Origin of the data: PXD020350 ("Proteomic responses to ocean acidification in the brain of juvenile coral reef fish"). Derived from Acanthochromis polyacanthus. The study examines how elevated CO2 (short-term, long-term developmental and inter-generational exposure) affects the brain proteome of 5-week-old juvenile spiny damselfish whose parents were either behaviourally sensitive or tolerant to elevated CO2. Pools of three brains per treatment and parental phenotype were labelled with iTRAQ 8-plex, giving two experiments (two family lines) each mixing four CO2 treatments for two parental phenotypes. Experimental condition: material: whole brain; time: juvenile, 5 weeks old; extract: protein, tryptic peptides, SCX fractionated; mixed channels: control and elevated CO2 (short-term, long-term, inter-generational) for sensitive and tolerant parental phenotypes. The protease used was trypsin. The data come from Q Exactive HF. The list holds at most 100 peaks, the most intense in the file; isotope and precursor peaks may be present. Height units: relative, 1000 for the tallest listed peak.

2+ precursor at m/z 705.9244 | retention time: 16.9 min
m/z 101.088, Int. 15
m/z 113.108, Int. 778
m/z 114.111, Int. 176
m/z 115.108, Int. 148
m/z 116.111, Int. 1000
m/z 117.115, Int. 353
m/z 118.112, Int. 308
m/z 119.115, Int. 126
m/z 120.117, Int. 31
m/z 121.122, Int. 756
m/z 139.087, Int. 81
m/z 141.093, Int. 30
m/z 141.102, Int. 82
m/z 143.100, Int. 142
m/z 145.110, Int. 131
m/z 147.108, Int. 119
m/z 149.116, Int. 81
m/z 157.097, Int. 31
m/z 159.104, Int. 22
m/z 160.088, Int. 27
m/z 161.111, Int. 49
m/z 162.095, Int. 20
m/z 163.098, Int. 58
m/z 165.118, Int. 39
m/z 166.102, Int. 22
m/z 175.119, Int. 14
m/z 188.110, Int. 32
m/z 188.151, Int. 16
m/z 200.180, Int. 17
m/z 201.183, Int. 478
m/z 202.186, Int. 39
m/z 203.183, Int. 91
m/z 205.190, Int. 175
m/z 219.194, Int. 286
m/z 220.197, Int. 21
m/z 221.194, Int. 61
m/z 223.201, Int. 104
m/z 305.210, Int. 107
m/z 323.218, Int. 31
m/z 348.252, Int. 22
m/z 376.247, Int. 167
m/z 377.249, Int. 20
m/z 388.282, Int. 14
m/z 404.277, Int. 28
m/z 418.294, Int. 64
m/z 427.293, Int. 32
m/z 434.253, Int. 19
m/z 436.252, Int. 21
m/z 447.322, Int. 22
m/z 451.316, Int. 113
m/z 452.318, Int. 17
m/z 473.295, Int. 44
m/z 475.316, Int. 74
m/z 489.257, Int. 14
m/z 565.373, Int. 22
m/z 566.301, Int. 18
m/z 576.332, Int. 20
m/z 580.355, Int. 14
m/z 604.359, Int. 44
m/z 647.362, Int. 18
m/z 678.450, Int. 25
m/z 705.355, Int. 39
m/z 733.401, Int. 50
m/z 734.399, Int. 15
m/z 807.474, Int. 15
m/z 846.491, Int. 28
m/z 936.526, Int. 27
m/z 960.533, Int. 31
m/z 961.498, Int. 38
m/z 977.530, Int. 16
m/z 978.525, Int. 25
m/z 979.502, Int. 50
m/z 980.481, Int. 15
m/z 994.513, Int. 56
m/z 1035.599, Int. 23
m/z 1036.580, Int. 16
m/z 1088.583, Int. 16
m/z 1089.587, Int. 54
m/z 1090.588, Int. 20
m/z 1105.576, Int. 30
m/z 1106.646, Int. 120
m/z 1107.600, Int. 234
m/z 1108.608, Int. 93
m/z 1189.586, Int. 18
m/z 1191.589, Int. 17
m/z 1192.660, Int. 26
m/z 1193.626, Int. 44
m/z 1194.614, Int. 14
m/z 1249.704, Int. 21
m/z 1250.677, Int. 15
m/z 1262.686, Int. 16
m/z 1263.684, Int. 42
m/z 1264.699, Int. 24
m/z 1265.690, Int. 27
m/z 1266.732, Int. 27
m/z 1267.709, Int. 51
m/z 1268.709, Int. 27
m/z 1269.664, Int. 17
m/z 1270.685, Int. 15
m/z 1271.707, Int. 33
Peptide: [iTRAQ8plex]-AVEELNK[iTRAQ8plex]
Reliability: fairly confident
Calculated mass: 1409.8340 Da | Precursor error: +0.2 ppm | Matched intensity: 53% | Protein's organism: Acanthochromis polyacanthus | Order taken from the database: none
Fragment assignments:
ion	m/z
tag reporter	113.108
tag reporter	114.111
tag reporter	115.108
tag reporter	116.111
tag reporter	117.115
tag reporter	118.112
tag reporter	119.115
tag reporter	120.117
tag reporter	121.122
whole tag	305.210
a1	348.252
b1	376.247
b1 M+1	377.249
a2	447.322
y1	451.316
y1 M+1	452.318
b2	475.316
b3	604.359
y3	678.450
b4	733.401
b4 M+1	734.399
y4	807.474
b5	846.491
y5	936.526
b6	960.533
y6	1035.599